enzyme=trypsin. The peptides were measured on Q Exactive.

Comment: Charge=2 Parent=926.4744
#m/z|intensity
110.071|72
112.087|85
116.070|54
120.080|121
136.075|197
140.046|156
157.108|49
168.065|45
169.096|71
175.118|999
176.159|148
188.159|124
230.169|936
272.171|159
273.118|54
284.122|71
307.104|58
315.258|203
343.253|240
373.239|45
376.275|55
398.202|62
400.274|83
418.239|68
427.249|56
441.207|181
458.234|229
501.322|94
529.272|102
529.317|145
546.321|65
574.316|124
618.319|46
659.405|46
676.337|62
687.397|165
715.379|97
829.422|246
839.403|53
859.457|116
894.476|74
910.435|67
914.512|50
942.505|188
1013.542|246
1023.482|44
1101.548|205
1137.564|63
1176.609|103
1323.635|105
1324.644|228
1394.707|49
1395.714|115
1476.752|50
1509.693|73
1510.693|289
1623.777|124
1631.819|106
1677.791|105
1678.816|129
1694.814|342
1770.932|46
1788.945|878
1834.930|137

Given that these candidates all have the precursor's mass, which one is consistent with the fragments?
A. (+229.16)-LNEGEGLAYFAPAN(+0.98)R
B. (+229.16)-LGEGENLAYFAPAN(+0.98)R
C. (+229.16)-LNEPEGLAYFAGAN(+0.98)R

Best fit: B

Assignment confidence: 99%
Fragment annotation: 112.09 = immonium R-NH3, 120.08 = immonium F, 136.08 = immonium Y, 157.11 = y1-H2O+, 169.10 = internal AP, 175.12 = y1+, 230.17 = cleaved tag, 273.12 = y2-NH3+, 284.12 = internal PAN(+0.98), 315.26 = a1+, 343.25 = b1+, 400.27 = b2+, 441.21 = y4-NH3+, 458.23 = y4+, 501.32 = a3+, 529.27 = y5+, 529.32 = b3+, 676.34 = y6+, 715.38 = b5+, 829.42 = b6+, 839.40 = y7+, 910.44 = y8+, 914.51 = a7+, 942.51 = b7+, 1013.54 = b8+, 1137.56 = y10+, 1176.61 = b9+, 1323.64 = y12+, 1394.71 = b11+, 1509.69 = y14+